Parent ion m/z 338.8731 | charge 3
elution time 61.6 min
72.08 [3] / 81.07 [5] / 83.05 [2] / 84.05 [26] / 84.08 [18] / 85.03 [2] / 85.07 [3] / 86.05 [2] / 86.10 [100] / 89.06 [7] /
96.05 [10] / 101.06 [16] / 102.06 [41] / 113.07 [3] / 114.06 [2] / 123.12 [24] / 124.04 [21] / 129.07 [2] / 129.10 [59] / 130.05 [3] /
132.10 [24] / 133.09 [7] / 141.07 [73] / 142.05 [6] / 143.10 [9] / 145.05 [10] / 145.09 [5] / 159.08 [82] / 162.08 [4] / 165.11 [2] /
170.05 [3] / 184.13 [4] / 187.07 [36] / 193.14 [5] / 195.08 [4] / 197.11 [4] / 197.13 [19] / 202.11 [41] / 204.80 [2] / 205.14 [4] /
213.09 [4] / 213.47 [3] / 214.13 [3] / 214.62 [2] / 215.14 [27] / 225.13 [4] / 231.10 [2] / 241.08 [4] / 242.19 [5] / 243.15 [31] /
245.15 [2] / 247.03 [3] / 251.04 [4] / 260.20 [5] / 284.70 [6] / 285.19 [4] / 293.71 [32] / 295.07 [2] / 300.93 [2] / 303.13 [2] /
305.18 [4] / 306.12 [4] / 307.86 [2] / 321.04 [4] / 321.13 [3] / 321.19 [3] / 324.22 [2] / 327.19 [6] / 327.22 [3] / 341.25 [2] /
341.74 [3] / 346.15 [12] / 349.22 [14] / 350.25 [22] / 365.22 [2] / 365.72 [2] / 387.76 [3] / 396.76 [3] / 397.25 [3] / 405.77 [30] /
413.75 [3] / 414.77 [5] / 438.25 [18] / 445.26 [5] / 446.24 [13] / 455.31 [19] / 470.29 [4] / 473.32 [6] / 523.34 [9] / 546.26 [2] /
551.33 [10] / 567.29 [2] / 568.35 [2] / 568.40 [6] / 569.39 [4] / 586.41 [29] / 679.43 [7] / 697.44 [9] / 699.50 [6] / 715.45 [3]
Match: GEELGRLKL 99%
Modified residues: none
Molecular formula: C44H79N13O14
Calculated monoisotopic mass: 1013.5869 Da
Mass error: +10.4 ppm
Bonds covered: 5 of 8
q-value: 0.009
Precursor neutral mass: 1013.597 Da
Order not shown by the fragments: G1-E2, G5-L7
Annotated peaks: immonium E-H2O (84.05) | immonium K-NH3 (84.08) | immonium L/I (86.10) | immonium E (102.06) | y1 (132.10) | a2 (159.08) | b2 (187.07) | y2-H2O (242.19) | y2 (260.20) | y5-NH3(2+) (285.19) | y5(2+) (293.71) | internal LGR (327.22) | y6-NH3(2+) (341.74) | y6(2+) (350.25) | y7-H2O(2+) (405.77) | y7(2+) (414.77) | internal GRLK (455.31) | y8-H2O(2+) (470.29) | y5-NH3 (569.39) | y5 (586.41) | y6 (699.50)

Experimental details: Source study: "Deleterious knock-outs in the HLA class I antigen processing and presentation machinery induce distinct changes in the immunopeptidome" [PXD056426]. Sample: Homo sapiens. The spectra come from peptides that were not subjected to protease digestion. Which instrument and fragmentation? Q Exactive HF and HCD.